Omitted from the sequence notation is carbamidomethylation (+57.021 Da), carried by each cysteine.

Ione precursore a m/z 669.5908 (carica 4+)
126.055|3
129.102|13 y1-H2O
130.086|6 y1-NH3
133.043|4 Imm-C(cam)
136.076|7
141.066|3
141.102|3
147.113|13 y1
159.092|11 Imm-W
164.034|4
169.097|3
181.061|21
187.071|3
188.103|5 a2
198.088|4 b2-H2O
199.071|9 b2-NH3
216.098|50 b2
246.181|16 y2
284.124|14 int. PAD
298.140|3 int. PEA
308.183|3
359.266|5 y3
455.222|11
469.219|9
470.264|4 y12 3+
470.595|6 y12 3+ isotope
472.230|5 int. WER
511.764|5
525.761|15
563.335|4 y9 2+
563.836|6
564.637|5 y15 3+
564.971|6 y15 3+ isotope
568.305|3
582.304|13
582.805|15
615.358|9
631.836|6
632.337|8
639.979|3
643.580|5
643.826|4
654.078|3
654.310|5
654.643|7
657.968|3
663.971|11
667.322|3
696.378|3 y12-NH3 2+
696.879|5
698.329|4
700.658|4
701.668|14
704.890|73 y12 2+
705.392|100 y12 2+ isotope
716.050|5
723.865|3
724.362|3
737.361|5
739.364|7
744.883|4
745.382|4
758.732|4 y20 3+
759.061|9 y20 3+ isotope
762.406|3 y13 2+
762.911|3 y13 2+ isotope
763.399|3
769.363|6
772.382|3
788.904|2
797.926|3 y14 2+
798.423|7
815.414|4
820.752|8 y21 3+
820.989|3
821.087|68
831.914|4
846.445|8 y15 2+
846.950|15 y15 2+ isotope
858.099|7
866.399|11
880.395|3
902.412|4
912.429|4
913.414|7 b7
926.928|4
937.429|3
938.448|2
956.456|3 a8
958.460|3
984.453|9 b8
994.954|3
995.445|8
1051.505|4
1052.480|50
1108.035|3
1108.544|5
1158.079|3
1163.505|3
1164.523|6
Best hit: SQWERPEAPADPGEIRCSHLLVK
Probability correct: 0.99
Alternative assignments: none found
Modified residues: only the fixed ones
Monoisotopic mass: 2674.3286 Da
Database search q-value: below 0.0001
Source protein: Peptidyl-prolyl cis-trans isomerase (LOC113499248, A0A7E5W5F6)
Residues: 35-57
Protein's organism: Trichoplusia ni
Residues whose order the peaks leave open: S1-Q2, E4-E7, P12-E14, I15-L20

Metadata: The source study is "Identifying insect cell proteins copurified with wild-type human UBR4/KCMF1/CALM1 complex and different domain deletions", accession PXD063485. The sample is from Trichoplusia ni. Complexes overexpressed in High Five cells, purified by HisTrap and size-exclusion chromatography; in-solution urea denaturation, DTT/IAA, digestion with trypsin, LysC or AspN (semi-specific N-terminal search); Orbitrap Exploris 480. Sample conditions: strain: High Five cells; material: purified recombinant human UBR4/KCMF1/CALM1 complex with copurified insect proteins; extract: HisTrap affinity and size-exclusion purification. enzyme=trypsin. Note that the data were acquired on Orbitrap Exploris 480 with HCD fragmentation.